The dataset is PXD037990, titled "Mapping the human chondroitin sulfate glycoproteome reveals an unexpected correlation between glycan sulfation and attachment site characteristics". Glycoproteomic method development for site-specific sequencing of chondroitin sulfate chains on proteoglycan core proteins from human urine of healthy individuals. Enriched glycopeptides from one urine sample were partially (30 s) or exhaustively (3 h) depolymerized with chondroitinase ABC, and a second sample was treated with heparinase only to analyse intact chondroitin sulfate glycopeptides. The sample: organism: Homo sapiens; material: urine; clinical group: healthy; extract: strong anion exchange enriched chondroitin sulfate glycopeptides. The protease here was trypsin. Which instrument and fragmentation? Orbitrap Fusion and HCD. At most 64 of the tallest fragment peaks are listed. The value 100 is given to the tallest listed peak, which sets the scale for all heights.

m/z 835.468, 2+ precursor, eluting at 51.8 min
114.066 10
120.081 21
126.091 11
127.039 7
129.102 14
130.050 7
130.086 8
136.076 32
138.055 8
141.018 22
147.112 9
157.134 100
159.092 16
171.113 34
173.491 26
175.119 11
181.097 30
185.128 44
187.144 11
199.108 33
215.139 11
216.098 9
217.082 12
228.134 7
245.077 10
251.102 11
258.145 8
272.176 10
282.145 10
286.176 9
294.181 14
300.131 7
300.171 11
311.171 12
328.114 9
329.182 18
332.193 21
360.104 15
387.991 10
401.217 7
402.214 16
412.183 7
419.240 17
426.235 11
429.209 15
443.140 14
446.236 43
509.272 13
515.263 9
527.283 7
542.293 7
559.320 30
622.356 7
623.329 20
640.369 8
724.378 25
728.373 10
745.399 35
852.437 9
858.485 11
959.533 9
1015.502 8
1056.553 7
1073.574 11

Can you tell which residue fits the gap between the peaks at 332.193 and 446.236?
The distance between the peaks is 114.043, which fits the residue mass of asparagine (N), 114.043.

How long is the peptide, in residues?
The peptide is 15 residues long.

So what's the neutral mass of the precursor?
Computed: 1668.921 Da. Method: (m/z − 1.00728) × 2.

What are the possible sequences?
AITPTLNTLWINGQK - 0.99

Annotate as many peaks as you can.
157.134: a(2)
185.128: b(2)
446.236: y(4)
745.399: y(6)
559.320: y(5)
332.193: y(3)
329.182: internal TLN
159.092: imm. W
429.209: y(4)-17
129.102: y(1)-18
311.171: internal TLN-18
426.235: internal PTLN
1073.574: y(9)
858.485: y(7)
728.373: y(6)-17
147.112: y(1)
515.263: internal NTLW
959.533: y(8)
286.176: b(3)
258.145: y(2)-17
130.086: y(1)-17
640.369: internal PTLNTL
527.283: internal PTLNT
300.131: internal NGQ
542.293: y(5)-17
1056.553: y(9)-17
401.217: internal TLW

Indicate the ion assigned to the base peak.
That's a(2) at m/z 157.134, in other words the first 2 residues (AI), charge 1+, minus CO.

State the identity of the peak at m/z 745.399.
The peak at m/z 745.399 comes from y(6), that is, the last 6 residues (WINGQK), charge 1+.